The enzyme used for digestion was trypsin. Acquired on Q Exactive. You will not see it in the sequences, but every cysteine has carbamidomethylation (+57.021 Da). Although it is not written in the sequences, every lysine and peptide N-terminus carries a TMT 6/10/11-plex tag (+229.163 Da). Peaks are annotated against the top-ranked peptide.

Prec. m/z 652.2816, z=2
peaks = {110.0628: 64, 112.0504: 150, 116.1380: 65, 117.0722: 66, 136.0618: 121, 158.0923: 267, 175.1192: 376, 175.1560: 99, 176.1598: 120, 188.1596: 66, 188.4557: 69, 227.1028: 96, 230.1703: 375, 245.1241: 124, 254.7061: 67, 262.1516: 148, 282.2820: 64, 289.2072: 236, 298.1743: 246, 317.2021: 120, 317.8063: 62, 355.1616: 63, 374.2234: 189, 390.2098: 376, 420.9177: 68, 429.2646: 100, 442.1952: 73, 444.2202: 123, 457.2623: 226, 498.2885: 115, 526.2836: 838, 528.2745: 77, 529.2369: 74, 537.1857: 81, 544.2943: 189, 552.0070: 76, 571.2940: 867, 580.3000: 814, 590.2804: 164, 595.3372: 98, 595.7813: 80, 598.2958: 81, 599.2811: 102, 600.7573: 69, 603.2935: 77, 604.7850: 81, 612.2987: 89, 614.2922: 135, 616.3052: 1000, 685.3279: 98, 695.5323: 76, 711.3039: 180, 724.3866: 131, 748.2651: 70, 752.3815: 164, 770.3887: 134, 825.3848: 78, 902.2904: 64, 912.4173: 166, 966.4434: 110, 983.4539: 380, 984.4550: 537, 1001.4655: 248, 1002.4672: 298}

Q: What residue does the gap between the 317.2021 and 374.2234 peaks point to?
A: The gap comes to 57.0213. The residue that fits is glycine (G), residue mass 57.0215.

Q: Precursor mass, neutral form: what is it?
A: That works out to 1302.549 Da: (m/z − 1.00728) × 2.

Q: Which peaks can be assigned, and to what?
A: y1+ +R 175.1192, y2+ +S 262.1516, y3+ +Q 390.2098, y5+ +PE 616.3052, b1+ +S 317.2021, b2+ +G 374.2234, y1-NH3+ 158.0923, y2-NH3+ 245.1241, y5-H2O+ 598.2958, y5-NH3+ 599.2811, y6-H3PO4+ 685.3279, b3-CH4SO+ 457.2623, b4-H3PO4+ 590.2804, a1+ 289.2072, precursor-H3PO4++ 603.2935, int(PEQ) 355.1616, int(PEQS) 442.1952, tag ion 230.1703

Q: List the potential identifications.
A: SGM[+15.9949]S[+79.9663]PEQSR
Confidence in the match: 0.99

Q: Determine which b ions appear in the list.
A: b1 and b2.

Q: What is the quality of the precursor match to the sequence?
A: We calculate m/z 652.2812, so the error is +0.6 ppm.

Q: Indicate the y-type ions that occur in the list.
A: y1, y2, y3 and y5.

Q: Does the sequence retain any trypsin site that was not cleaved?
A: No, none.